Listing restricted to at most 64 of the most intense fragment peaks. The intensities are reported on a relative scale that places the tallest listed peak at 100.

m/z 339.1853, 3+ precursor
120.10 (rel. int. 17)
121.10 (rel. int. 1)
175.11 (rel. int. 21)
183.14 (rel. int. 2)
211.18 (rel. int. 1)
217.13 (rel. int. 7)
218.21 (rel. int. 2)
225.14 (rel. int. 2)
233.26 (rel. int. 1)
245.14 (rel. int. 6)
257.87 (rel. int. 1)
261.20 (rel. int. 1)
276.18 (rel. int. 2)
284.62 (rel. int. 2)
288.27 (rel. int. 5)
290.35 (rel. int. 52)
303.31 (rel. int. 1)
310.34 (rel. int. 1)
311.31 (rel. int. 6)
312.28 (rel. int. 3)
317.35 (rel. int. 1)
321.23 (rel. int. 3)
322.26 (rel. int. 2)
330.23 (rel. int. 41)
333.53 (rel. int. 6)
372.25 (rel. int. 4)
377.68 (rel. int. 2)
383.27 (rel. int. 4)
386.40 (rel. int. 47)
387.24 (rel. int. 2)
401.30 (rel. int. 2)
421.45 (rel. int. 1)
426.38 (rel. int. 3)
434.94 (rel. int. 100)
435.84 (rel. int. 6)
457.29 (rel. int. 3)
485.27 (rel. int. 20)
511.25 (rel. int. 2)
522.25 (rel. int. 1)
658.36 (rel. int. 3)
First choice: FPIFQAHR
ID confidence: very likely, 90%
Molecular formula: C49H70N14O10
Precursor mass error: -5.8 ppm
Explained intensity: 67%
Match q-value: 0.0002
Assignments: immonium F (120.10), y1 (175.11), a2 (217.13), b2 (245.14), y7^3 (290.35), y3 (383.27), y6^2 (386.40), y7^2 (434.94), y4 (511.25), y5 (658.36)

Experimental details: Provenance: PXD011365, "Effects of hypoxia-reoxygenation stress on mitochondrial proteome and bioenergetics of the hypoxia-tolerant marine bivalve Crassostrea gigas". Organism of origin: Magallana gigas. The study asks how hypoxia-reoxygenation stress changes mitochondrial function and the mitochondrial proteome and phosphoproteome of the hypoxia-tolerant Pacific oyster. Gill mitochondria from oysters exposed to normoxia (control), 24 h hypoxia, or hypoxia followed by 1 h reoxygenation were analysed. Total mitochondrial proteome (n=3 per condition) and phosphoprotein-enriched fractions (n=5 per condition) were measured. Recorded for this sample: material: gill mitochondria; extract: phosphoprotein-enriched mitochondrial proteins. The peptides result from digestion with trypsin. Low-resolution MS/MS; allow 0.5 m/z on fragment masses.